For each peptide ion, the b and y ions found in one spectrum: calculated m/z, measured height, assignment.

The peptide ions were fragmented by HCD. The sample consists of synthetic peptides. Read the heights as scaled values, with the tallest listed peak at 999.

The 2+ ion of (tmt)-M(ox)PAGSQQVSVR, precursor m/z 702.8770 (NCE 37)
175.119=191 (y1)
274.187=21 (y2)
361.219=42 (y3)
377.206=213 (b1)
460.288=21 (y4)
514.778=42 (y10 2+)
588.346=21 (y5)
689.349=21 (b5)
716.405=42 (y6)
803.437=42 (y7)
817.408=42 (b6)
860.458=128 (y8)
931.496=85 (y9)
945.466=42 (b7)
1028.548=999 (y10)

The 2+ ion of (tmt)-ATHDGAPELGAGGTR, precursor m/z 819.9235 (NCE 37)
175.119=260 (y1)
301.207=380 (b1)
390.210=50 (y4)
402.255=240 (b2)
504.751=100 (b8 2+)
518.268=90 (y6)
539.314=90 (b3)
561.293=50 (b9 2+)
589.804=80 (b10 2+)
619.300=40 (y13 2+)
631.352=260 (y7)
654.341=509 (b4)
669.823=30 (y14 2+)
711.362=120 (b5)
782.399=280 (b6)
857.448=300 (y9)
928.485=50 (y10)
985.506=999 (y11)
1008.495=100 (b8)
1100.533=240 (y12)
1237.592=210 (y13)
1338.640=120 (y14)
1464.728=80 (b14)

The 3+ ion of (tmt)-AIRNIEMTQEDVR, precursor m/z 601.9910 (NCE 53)
175.119=929 (y1)
274.187=999 (y2)
285.700=120 (b3 2+)
301.207=430 (b1)
342.721=90 (b4 2+)
389.214=30 (y3)
399.263=30 (b5 2+)
414.291=200 (b2)
463.785=150 (b6 2+)
529.305=30 (b7 2+)
570.393=10 (b3)
926.562=20 (b6)

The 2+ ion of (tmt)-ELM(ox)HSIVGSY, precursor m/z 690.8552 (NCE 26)
182.081=60 (y1)
269.113=80 (y2)
326.135=50 (y3)
422.215=979 (b5 2+)
425.203=140 (y4)
472.297=30 (b2)
478.757=769 (b6 2+)
528.292=999 (b7 2+)
538.287=40 (y5)
556.802=450 (b8 2+)
600.318=290 (b9 2+)
619.332=100 (b3)
625.319=30 (y6)
756.391=150 (b4)
762.378=30 (y7)
843.423=180 (b5)
956.507=270 (b6)
1055.576=50 (b7)
1112.597=20 (b8)

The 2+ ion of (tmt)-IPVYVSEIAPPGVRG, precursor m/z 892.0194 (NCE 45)
232.140=88 (y2)
331.209=59 (y3)
343.254=999 (b1)
388.230=44 (y4)
440.307=132 (b2)
485.283=176 (y5)
539.375=191 (b3)
582.336=661 (y6)
653.373=235 (y7)
702.439=162 (b4)
766.457=235 (y8)
801.507=44 (b5)
888.539=44 (b6)
895.500=73 (y9)
982.532=147 (y10)
1017.582=44 (b7)
1081.600=73 (y11)
1244.663=88 (y12)
1343.732=29 (y13)
1440.785=250 (y14)

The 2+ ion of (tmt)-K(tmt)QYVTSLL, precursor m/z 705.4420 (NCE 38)
132.102=20 (y1)
245.186=80 (y2)
489.313=639 (b4 2+)
539.837=839 (b5 2+)
583.353=999 (b6 2+)
587.428=90 (b1)
639.895=210 (b7 2+)
715.487=70 (b2)
878.550=90 (b3)
977.618=70 (b4)
1078.666=40 (b5)
1165.698=40 (b6)

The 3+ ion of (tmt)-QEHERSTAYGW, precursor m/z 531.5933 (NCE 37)
205.097=559 (y1)
262.119=470 (y2)
312.669=30 (b3 2+)
358.229=120 (b1)
455.241=90 (b5 2+)
487.271=150 (b2)
498.757=90 (b6 2+)
549.281=609 (b7 2+)
584.799=999 (b8 2+)
624.330=120 (b3)
666.331=549 (b9 2+)
694.841=529 (b10 2+)
753.373=130 (b4)
969.442=30 (y8)
1168.591=100 (b8)

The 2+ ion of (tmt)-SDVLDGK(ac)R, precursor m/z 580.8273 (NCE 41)
175.119=380 (y1)
317.202=60 (b1)
345.224=40 (y2)
402.246=999 (y3)
432.229=430 (b2)
517.273=50 (y4)
531.298=160 (b3)
630.357=60 (y5)
644.382=130 (b4)
729.425=300 (y6)
759.409=410 (b5)
816.430=100 (b6)
844.452=50 (y7)
986.536=90 (b7)

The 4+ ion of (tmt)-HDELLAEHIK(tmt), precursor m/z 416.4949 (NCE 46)
184.118=410 (b1 2+)
241.632=250 (b2 2+)
306.153=240 (b3 2+)
313.713=150 (y3 2+)
362.695=70 (b4 2+)
367.229=519 (b1)
376.276=999 (y1)
413.753=10 (y5 2+)
470.295=10 (y6 2+)
482.256=659 (b2)
489.360=579 (y2)
611.299=430 (b3)
626.419=60 (y3)
724.383=170 (b4)
755.461=10 (y4)
826.498=10 (y5)
837.467=30 (b5)

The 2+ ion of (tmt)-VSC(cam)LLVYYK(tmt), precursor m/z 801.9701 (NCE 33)
329.239=70 (b1)
376.276=60 (y1)
416.271=20 (b2)
539.339=40 (y2)
576.301=30 (b3)
689.385=50 (b4)
702.402=70 (y3)
801.471=260 (y4)
802.469=999 (b5)
901.538=70 (b6)
914.555=30 (y5)
1027.639=10 (y6)
1064.601=30 (b7)
1187.670=10 (y7)
1227.665=10 (b8)
1274.702=40 (y8)

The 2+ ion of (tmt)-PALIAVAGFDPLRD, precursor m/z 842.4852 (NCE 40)
290.146=30 (y2)
398.260=260 (b2)
403.230=10 (y3)
500.283=999 (y4)
511.344=320 (b3)
624.428=200 (b4)
695.465=230 (b5)
794.534=100 (b6)
819.400=10 (y7)
865.571=50 (b7)
890.437=20 (y8)
922.592=30 (b8)
989.505=10 (y9)
1060.542=40 (y10)
1173.626=30 (y11)
1184.688=60 (b10)
1286.710=10 (y12)
1357.747=10 (y13)

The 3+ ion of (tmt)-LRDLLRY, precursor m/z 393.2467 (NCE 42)
182.081=70 (y1)
250.181=150 (b2 2+)
307.695=999 (b3 2+)
338.182=140 (y2)
343.254=250 (b1)
364.237=110 (b4 2+)
451.266=280 (y3)
564.350=250 (y4)
614.382=60 (b3)
679.377=160 (y5)
727.466=50 (b4)

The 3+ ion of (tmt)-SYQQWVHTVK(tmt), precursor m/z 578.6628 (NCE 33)
317.202=30 (b1)
357.229=629 (y4 2+)
376.276=410 (y1)
406.763=50 (y5 2+)
475.344=509 (y2)
480.266=100 (b2)
499.803=30 (y6 2+)
563.832=20 (y7 2+)
576.392=999 (y3)
579.798=290 (b7 2+)
608.324=280 (b3)
630.322=110 (b8 2+)
679.856=20 (b9 2+)
709.393=30 (y9 2+)
713.451=639 (y4)
736.383=679 (b4)
812.519=100 (y5)
922.462=300 (b5)
1021.530=310 (b6)

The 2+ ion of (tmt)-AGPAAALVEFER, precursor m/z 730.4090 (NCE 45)
175.119=939 (y1)
301.207=559 (b1)
304.162=90 (y2)
358.229=400 (b2)
451.230=360 (y3)
455.282=80 (b3)
526.319=390 (b4)
580.273=70 (y4)
597.356=789 (b5)
668.393=999 (b6)
679.341=70 (y5)
781.477=370 (b7)
792.425=60 (y6)
863.462=80 (y7)
880.545=90 (b8)
934.499=60 (y8)
1009.588=50 (b9)
1102.589=50 (y10)
1159.611=100 (y11)